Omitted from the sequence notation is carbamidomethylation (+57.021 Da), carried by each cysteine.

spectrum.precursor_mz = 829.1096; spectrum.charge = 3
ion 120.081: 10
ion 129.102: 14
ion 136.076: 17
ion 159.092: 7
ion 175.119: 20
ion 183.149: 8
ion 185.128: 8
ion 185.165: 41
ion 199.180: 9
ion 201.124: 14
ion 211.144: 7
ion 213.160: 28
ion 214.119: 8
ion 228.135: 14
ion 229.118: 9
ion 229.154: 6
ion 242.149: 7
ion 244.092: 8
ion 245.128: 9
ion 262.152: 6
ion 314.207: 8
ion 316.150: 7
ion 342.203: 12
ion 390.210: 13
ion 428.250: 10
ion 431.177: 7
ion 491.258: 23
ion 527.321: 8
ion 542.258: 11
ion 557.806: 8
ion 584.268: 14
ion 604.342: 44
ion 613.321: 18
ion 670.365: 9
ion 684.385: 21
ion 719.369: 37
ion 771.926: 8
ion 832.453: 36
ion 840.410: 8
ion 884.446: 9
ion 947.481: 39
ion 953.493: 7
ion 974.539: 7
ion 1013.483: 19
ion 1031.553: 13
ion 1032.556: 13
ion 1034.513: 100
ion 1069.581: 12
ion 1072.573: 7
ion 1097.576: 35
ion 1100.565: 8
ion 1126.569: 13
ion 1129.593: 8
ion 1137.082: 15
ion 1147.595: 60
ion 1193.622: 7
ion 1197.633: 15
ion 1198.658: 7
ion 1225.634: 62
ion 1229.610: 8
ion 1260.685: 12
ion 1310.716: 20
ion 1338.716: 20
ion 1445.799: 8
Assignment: VLEWRPGSTAQILSDLDLTSQR - high, 99%
PTMs: none
Calculated monoisotopic mass: 2484.2973 Da
Precursor mass error: +3.9 ppm
Protein: Plexin-B2 (PLXNB2, O15031)
Location: 1514-1535
Taxon: Homo sapiens
Precursor neutral mass: 2484.307 Da
Assigned peaks: 1034.51 = y9; 1225.63 = b11; 1147.60 = y10; 604.34 = y5; 185.17 = a2; 947.48 = y8; 719.37 = y6; 832.45 = y7; 1097.58 = b10; 213.16 = b2; 491.26 = y4; 684.39 = b5; 1310.72 = a12; 1338.72 = b12; 175.12 = y1; 613.32 = b11^2; 1137.08 = y20^2; 1197.63 = a11; 201.12 = int LS; 390.21 = y3; 1260.69 = y11; 342.20 = b3; 1069.58 = a10; 542.26 = int PGSTAQ; 229.12 = int DL; 314.21 = a3; 1129.59 = y10-H2O; 159.09 = imm W; 242.15 = int QI; 1193.62 = y21^2; 316.15 = int LSD; 431.18 = int SDLD

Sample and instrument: The sample derives from Homo sapiens. Sample details: clinical group: histologically normal; time: adult; material: monocytes; extract: basic reversed-phase peptide fractionation; method: basic reversed-phase fractionation, LTQ Orbitrap Elite; fraction: 02. Peptides were fragmented with HCD.